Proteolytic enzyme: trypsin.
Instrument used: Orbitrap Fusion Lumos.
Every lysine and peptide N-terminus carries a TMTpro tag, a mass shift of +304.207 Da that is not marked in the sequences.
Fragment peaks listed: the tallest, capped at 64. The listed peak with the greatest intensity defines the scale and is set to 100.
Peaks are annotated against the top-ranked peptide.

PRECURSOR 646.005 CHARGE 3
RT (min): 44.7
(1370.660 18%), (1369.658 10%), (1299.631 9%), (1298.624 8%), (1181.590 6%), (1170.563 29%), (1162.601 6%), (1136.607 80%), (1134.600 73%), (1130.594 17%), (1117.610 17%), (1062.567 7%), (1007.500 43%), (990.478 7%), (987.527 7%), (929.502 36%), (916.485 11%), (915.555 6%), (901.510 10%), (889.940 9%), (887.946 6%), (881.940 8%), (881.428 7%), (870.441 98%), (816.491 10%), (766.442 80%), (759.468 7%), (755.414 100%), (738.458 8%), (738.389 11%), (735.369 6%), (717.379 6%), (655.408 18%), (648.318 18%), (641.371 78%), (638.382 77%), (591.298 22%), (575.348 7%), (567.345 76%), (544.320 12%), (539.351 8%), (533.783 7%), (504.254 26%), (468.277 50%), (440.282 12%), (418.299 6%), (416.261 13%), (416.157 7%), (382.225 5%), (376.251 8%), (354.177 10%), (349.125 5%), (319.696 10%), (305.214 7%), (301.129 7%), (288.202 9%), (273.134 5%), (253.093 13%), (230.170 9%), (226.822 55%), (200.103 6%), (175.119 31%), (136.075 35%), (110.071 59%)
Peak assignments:
175.12  y1+ +R
288.20  y2+ +L
416.26  y3+ +Q
544.32  y4+ +Q
641.37  y5+ +P
755.41  y6+ +N
870.44  y7+ +D
1007.50  y8+ +H
504.25  y8++
1170.56  y9+ +Y
1298.62  y10+ +Q
1369.66  y11+ +A
468.28  b1+ +Y
567.35  b2+ +V
638.38  b3+ +A
766.44  b4+ +Q
929.50  b5+ +Y
533.78  b6++ +H
1181.59  b7+ +D
591.30  b7++
648.32  b8++ +N
738.39  y6-NH3+
990.48  y8-NH3+
440.28  a1+
539.35  a2+
901.51  a5+
200.10  AQ internal
253.09  HD internal
273.13  YH-CO internal
301.13  YH internal
354.18  PQQ internal
416.16  YHD internal
110.07  H immonium
136.08  Y immonium
305.21  tag ion
1299.63  y10+ isotope
Peptide call: YVAQYHDNPQQLR
Probability correct: 99%
Monoisotopic mass: 1934.9923 Da
Observed mass: 1934.993 Da